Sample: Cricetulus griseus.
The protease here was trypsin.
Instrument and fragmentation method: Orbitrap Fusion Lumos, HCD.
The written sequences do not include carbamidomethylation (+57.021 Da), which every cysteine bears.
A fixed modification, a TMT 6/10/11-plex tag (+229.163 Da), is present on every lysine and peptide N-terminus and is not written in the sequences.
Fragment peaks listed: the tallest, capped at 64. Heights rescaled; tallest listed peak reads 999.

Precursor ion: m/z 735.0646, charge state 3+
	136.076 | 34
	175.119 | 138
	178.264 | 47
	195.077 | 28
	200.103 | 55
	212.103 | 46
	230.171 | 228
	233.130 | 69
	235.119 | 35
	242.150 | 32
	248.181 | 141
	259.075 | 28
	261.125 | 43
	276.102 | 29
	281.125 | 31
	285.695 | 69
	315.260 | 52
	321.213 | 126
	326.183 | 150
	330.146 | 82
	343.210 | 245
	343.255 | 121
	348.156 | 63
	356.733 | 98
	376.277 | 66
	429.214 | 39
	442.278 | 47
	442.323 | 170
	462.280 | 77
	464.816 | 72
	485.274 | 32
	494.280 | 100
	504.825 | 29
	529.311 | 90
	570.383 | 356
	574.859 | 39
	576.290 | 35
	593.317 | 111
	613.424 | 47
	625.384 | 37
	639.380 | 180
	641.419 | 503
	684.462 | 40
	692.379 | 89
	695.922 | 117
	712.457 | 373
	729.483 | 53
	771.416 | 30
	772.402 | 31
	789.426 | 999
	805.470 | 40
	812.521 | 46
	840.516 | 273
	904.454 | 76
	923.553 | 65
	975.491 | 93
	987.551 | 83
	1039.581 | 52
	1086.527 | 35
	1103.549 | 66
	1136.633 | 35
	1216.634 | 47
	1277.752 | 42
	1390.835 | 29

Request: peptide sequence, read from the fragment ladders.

Converting the precursor at m/z 735.0646 (3+) to neutral mass gives 2202.172 Da.

Stepping through the y ions from the C-terminus, beginning from water plus a proton (19.018):
y1 175.119: +156.101 = R
y3 343.210: +168.091 = a gap, perhaps A + P
y4 442.278: +99.068 = V
y5 529.311: +87.033 = S
y6 692.379: +163.068 = Y
y7 789.426: +97.047 = P
y8 904.454: +115.028 = D
y9 975.491: +71.037 = A
y10 1103.549: +128.058 = Q
y11 1216.634: +113.085 = L/I
MH+ minus the last y ion: 986.55 = a gap of unknown composition

The b ions, taken from the N-terminus, build up from a proton (1.007):
b1 343.255: +342.248 = L/I with the terminal +229.16
b2 442.323: +99.068 = V
b3 570.383: +128.060 = Q
b4 641.419: +71.036 = A
b5 712.457: +71.038 = A
b6 840.516: +128.059 = Q
b7 987.551: +147.035 = M(+15.99)

Reading, N- to C-terminus: LVQAAQM(+15.99)LQADPYSV<gap 168.091>R (unresolved stretches are given as masses). L = Leu or Ile.

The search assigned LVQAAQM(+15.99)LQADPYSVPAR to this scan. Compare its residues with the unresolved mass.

The gap of 168.091 is PA, calculated 168.090.
Peptide mass: 2202.167 Da (calculated).

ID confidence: 99%
Annotated peaks: 136.076 is imm(Y) | 175.119 is y_1 | 200.103 is internal-QA | 230.171 is intact tag | 233.130 is internal-PY-CO | 242.150 is internal-LQ | 261.125 is internal-PY | 276.102 is internal-QM(+15.99) | 315.260 is a_1 | 326.183 is y_3-NH3 | 330.146 is internal-PYS-H2O | 343.210 is y_3 | 343.255 is b_1 | 348.156 is internal-PYS | 442.278 is y_4 | 442.323 is b_2 | 529.311 is y_5 | 570.383 is b_3 | 613.424 is a_4 | 641.419 is b_4 | 684.462 is a_5 | 692.379 is y_6 | 712.457 is b_5 | 771.416 is y_7-H2O | 772.402 is y_7-NH3 | 789.426 is y_7 | 812.521 is a_6 | 840.516 is b_6 | 904.454 is y_8 | 923.553 is b_7-CH4SO | 975.491 is y_9 | 987.551 is b_7 | 1086.527 is y_10-NH3 | 1103.549 is y_10 | 1216.634 is y_11